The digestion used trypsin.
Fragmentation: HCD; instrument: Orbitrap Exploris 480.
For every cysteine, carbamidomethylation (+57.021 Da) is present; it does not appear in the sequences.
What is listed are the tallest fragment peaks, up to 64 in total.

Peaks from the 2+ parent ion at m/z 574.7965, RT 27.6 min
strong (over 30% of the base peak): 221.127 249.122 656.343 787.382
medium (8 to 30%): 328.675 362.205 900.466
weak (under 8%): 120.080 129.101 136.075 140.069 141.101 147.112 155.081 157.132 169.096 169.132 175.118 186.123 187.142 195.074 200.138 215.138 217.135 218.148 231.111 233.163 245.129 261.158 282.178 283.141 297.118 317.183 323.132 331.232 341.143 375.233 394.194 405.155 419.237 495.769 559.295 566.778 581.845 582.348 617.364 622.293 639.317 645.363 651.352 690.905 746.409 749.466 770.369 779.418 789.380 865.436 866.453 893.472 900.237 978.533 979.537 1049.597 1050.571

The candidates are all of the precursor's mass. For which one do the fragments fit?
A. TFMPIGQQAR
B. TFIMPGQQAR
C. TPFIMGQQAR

The answer is B.

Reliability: 0.99
Labelled peaks:
* 175.118 = y(1)
* 559.295 = y(5)
* 656.343 = y(6)
* 328.675 = y(6)^2
* 787.382 = y(7)
* 394.194 = y(7)^2
* 900.466 = y(8)
* 249.122 = b(2)
* 362.205 = b(3)
* 639.317 = y(6)-NH3
* 231.111 = b(2)-H2O
* 221.127 = a(2)
* 155.081 = int(PG)
* 217.135 = int(IM-CO)
* 233.163 = int(FI-CO)
* 245.129 = int(IM)
* 261.158 = int(FI)
* 120.080 = Imm-F